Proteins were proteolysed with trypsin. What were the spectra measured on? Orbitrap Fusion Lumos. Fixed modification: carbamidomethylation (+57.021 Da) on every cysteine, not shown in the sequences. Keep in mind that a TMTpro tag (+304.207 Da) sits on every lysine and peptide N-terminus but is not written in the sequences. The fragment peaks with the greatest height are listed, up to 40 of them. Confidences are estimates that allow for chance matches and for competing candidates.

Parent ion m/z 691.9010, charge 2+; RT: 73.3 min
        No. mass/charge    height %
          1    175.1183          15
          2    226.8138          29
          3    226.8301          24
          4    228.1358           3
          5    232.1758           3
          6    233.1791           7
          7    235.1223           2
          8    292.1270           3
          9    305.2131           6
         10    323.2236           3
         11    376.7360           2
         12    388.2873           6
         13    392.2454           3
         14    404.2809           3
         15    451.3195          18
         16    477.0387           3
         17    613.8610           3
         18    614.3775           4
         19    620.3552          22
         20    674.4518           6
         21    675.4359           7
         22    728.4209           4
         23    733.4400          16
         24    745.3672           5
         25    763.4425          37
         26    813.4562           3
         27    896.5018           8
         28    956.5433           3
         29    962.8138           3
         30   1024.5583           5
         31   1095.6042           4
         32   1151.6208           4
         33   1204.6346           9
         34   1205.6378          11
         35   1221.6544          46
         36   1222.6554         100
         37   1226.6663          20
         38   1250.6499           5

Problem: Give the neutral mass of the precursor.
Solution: 1381.787 Da. Working: subtract the proton mass 1.00728 from the m/z, then multiply by 2.

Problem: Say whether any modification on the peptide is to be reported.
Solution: No, nothing to report.

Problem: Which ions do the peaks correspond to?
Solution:
m/z 175.1183: y1
m/z 763.4425: y6
m/z 392.2454: b1
m/z 620.3552: b3
m/z 733.4400: b4
m/z 896.5018: b5
m/z 1024.5583: b6
m/z 1095.6042: b7
m/z 305.2131: whole tag

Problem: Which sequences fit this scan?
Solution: SLDIYQALR
Estimated confidence: firm

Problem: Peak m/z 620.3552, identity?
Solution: m/z 620.3552 is due to b3, that is, the first 3 residues (SLD), charge 1+.

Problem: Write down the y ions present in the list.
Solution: y1 and y6.

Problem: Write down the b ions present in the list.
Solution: b1, b3, b4, b5, b6 and b7.